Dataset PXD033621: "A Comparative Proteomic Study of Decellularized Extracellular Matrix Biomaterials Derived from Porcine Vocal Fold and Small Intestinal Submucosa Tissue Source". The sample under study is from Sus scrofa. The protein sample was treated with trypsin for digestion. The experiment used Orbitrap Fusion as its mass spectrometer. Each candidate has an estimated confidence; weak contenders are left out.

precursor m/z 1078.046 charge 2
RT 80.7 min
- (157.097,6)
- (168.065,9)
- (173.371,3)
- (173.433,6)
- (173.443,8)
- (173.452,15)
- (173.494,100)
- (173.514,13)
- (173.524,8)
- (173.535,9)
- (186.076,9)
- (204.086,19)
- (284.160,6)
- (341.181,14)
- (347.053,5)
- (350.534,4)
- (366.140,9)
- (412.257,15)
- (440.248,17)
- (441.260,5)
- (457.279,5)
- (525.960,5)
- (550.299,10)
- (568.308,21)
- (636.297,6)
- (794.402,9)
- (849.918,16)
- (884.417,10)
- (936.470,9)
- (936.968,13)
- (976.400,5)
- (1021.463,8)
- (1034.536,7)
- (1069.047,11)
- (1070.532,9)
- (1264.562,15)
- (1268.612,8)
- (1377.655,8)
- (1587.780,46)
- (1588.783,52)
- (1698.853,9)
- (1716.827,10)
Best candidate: SPVGVQPILNEHTFC(+58.01)AGLSK (almost certain, 99%)
Modifications: carboxymethylation on C15
Monoisotopic mass: 2154.0779 Da
Matched intensity: 52%
Bond coverage: 9 of 19
Stretches of unproven order: P2-V3, P7-I8, N10-H12, T13-F14, C15-K20
Annotation:
  636.297 y6
  884.417 y8
  1264.562 y11
  1377.655 y12
  1587.780 y14
  794.402 y14^2
  936.470 y17^2
  1034.536 y19^2
  284.160 b3
  341.181 b4
  440.248 b5
  568.308 b6
  457.279 y5-H2O
  849.918 y15-NH3^2
  550.299 b6-H2O
  157.097 a2
  412.257 a5
  1069.047 parent-H2O^2
  936.968 y17^2 isotope
  1588.783 y14 isotope